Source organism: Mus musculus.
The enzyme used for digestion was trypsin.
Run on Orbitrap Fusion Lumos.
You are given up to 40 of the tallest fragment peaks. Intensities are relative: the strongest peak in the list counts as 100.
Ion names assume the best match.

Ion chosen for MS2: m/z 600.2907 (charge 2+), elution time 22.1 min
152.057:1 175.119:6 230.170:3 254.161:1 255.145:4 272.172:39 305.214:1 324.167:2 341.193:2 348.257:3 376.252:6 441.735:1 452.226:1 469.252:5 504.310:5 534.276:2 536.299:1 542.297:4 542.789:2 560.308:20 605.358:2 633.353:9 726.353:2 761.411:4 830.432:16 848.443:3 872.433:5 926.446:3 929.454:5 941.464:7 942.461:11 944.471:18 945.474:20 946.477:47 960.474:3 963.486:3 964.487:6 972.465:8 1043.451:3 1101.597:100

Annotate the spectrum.
175.119 y1, 254.161 y2-18, 255.145 y2-17, 272.172 y2, 305.214 whole tag, 341.193 y3-98, 348.257 a1, 376.252 b1, 469.252 y4-98, 504.310 b2, 605.358 a3, 633.353 b3, 726.353 y6-98, 761.411 b4, 830.432 b5-98

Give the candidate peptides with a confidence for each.
[+304.2071]-AQEQS[+79.9663]PR
Estimated confidence: very strong
Other contenders: -

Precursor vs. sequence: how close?
Calculation gives m/z 600.2907, hence an error of 0.0 ppm.